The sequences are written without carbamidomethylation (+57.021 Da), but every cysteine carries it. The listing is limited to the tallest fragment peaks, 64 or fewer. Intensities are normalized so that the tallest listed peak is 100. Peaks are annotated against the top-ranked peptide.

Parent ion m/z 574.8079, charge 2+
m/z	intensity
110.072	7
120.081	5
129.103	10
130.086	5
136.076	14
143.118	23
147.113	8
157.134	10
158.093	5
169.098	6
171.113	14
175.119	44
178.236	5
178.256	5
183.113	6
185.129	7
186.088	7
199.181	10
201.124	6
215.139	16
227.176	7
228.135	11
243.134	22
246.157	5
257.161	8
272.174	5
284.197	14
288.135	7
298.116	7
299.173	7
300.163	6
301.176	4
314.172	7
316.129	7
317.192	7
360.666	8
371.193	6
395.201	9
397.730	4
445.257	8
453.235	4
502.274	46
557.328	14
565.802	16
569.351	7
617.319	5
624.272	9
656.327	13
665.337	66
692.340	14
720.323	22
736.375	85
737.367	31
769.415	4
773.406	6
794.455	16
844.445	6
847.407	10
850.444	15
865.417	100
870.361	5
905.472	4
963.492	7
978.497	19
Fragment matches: y1 at 175.12, y2 at 246.16, y3 at 317.19, y4 at 445.26, y5 at 502.27, y6 at 665.34, y7 at 736.38, y8 at 865.42, y9 at 978.50, b2 at 171.11, b3 at 284.20, y1-NH3 at 158.09, y8-H2O at 847.41, a2 at 143.12, parent-H2O²⁺ at 565.80, internal-GQ at 186.09, internal-LI-CO at 199.18, internal-IE-CO at 215.14, internal-LI at 227.18, internal-IE at 243.13, internal-IEA at 314.17, Imm-Y at 136.08
Peptide candidates:
  GLIEAYGQAAR (confident)
Modified residues: none | Matched intensity: 61% | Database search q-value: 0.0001 | Measured neutral mass: 1147.601 Da
Likely interfering peptide: GAVIPAADGQAGVFHTGR [z=3] - b3 at 228.14, y5 at 617.32, y7 at 773.41, y8 at 844.45

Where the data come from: This one is from Moorella thermoacetica ATCC 39073. Protein digestion was performed with trypsin. Spectra were recorded on Orbitrap Fusion Lumos using HCD fragmentation.